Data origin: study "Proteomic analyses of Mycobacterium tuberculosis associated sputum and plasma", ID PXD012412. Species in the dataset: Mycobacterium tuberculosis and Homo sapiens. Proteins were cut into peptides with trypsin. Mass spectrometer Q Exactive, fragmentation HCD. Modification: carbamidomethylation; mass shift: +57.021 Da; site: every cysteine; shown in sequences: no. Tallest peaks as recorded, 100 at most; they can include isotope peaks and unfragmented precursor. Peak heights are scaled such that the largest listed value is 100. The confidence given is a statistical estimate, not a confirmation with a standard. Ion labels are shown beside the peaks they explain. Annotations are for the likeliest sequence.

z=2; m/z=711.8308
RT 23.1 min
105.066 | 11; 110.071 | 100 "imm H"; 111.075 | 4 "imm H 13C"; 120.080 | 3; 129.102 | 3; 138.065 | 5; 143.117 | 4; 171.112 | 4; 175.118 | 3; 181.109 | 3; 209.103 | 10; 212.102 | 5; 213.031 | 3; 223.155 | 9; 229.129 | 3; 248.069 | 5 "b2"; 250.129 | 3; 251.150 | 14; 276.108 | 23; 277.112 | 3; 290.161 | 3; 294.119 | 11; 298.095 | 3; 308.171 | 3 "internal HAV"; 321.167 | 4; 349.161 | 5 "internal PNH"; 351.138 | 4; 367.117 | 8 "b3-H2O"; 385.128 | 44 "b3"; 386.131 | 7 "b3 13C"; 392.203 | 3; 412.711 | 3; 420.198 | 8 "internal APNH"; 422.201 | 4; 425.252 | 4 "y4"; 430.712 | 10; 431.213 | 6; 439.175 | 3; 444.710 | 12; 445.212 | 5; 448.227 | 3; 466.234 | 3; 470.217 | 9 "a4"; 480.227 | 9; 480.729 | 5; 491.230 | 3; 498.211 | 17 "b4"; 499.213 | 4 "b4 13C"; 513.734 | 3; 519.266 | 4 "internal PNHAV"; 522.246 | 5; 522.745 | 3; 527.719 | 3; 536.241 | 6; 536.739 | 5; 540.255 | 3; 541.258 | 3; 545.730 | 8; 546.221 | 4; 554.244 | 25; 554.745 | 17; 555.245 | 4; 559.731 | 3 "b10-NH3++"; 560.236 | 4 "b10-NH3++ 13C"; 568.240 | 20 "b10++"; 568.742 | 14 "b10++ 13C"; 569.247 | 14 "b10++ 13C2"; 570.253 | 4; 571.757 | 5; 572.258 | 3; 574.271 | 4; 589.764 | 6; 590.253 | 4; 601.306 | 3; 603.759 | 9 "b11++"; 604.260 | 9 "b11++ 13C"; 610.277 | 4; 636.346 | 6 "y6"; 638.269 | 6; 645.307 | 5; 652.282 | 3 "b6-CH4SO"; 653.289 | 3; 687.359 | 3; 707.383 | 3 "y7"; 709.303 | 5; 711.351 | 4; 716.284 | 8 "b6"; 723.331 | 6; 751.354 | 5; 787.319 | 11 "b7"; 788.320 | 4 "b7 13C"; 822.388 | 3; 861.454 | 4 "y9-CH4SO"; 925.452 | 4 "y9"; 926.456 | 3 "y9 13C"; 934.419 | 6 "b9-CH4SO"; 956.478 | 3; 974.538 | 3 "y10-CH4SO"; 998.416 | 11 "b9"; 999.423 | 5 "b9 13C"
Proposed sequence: SCHLAM[Oxidation]APNHAVV
Certainty: secure, 99%
Modified residues: oxidation on M6 | Elemental formula: C59H95N19O18S2 | Mass error: -5.2 ppm | Share of listed intensity explained: 50% | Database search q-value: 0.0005 | Taxon: Homo sapiens | Observed mass: 1421.647 Da | Order not shown by the fragments: S1-C2, A5-M6, P8-N9